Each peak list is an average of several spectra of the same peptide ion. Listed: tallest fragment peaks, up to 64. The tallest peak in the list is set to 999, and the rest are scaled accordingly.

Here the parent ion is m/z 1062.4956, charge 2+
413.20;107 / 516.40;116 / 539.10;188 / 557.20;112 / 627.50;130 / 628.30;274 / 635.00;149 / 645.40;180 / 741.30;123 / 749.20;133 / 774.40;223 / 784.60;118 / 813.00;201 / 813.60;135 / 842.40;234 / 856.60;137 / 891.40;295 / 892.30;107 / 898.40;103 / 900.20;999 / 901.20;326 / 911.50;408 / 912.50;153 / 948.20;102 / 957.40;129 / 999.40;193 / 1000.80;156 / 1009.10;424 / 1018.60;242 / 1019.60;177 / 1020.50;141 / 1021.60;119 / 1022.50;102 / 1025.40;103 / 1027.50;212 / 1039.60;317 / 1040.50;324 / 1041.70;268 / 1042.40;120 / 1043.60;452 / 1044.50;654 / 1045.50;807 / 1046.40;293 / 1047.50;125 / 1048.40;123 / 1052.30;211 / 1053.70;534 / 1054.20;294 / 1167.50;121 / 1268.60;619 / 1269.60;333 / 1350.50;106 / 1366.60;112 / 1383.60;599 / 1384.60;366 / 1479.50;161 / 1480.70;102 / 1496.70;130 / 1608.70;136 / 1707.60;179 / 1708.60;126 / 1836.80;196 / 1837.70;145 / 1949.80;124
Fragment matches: 413.20 is b4 | 516.40 is y4 | 557.20 is b6 | 628.30 is b7 | 635.00 is y10^2+ | 645.40 is y5 | 741.30 is b8 | 774.40 is y6 | 784.60 is y13^2+ | 813.00 is y14^2+ | 856.60 is y15^2+ | 900.20 is y16^2+ | 911.50 is y7 | 912.50 is y7 isotope | 957.40 is b10 | 1039.60 is y8 | 1053.70 is precursor-18^2+ | 1167.50 is y9 | 1268.60 is y10 | 1269.60 is y10 isotope | 1350.50 is b13 | 1366.60 is y11-17 | 1383.60 is y11 | 1384.60 is y11 isotope | 1496.70 is y12 | 1608.70 is b15 | 1836.80 is b17 | 1837.70 is b17 isotope | 1949.80 is b18
Possible sequences:
  Q[Gln->pyro-Glu]VDSSGAIDTQQHEEVELR - high
PTMs: cyclisation to pyroglutamate on Q1; Chemical formula: C87H138N26O36; Theoretical neutral mass: 2122.9767 Da; Bond coverage: 15 of 18; Order not fixed by the main ion series: Q1-D3, V16-E17

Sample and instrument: The sample is from Rattus norvegicus. Peptide fragmentation: CID. Fragment m/z values are accurate only to about 0.5.